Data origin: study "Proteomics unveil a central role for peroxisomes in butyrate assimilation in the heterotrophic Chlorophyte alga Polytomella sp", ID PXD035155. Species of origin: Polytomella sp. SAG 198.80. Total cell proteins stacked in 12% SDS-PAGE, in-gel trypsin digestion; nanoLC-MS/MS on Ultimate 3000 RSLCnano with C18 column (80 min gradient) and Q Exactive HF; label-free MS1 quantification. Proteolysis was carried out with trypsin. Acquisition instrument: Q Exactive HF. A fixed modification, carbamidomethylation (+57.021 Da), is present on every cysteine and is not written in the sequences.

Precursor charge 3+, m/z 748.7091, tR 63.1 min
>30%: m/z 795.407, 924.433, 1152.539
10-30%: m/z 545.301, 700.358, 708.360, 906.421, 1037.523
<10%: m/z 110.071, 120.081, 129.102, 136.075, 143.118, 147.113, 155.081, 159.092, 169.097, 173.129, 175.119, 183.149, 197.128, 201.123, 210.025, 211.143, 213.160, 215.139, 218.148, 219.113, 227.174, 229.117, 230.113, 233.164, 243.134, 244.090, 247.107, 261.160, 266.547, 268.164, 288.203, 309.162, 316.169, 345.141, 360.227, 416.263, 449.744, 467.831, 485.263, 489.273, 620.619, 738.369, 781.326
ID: LFVLENFTQDIESYEQLR (almost certain)
Elemental formula: C102H154N24O33; Error: -2.5 ppm; Bond coverage: 11 of 17; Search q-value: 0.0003; Stretches of unproven order: L1-F2, L4-Q9
Annotated peaks: {"120.081": "immonium F", "136.075": "immonium Y", "175.119": "y_1", "201.123": "internal-DI-CO", "213.160": "internal-VL", "215.139": "internal-LE-CO", "229.117": "internal-DI", "230.113": "internal-TQ", "233.164": "a_2", "243.134": "internal-LE", "244.090": "internal-EN", "261.160": "b_2", "288.203": "y_2", "345.141": "internal-TQD", "360.227": "b_3", "416.263": "y_3", "489.273": "internal-FVLE", "545.301": "y_4", "708.360": "y_5", "795.407": "y_6", "906.421": "y_7-H2O", "924.433": "y_7", "1037.523": "y_8", "1152.539": "y_9"}